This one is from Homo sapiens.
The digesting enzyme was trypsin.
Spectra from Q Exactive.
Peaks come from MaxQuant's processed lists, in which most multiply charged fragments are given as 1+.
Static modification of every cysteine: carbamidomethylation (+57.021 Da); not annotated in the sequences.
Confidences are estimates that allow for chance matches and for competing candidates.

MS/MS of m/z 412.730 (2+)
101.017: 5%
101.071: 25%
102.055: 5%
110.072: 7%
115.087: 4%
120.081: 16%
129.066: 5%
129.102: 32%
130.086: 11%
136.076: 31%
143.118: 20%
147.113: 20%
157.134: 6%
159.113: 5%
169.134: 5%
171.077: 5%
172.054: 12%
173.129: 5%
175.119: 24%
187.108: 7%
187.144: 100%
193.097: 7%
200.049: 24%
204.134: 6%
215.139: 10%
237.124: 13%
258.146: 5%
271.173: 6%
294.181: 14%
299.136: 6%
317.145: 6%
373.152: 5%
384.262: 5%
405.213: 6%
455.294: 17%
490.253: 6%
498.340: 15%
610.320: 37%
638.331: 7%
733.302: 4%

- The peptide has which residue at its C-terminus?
  K, that is, lysine.

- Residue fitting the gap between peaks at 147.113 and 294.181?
  The spacing of 147.068 matches phenylalanine (F), whose residue mass is 147.068.

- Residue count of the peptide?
  Number of residues: 7.

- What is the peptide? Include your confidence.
  TLSTQFK, probability 0.90

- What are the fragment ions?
  m/z 101.071: imm. Q
m/z 120.081: imm. F
m/z 129.102: y1-H2O
m/z 130.086: y1-NH3
m/z 147.113: y1
m/z 187.144: a2
m/z 215.139: b2
m/z 294.181: y2
m/z 299.136: internal STQ-H2O
m/z 317.145: internal STQ
m/z 405.213: y3-NH3
m/z 610.320: y5

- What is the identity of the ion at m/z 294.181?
  Identity of m/z 294.181: y2 - the last 2 residues (FK), charge 1+.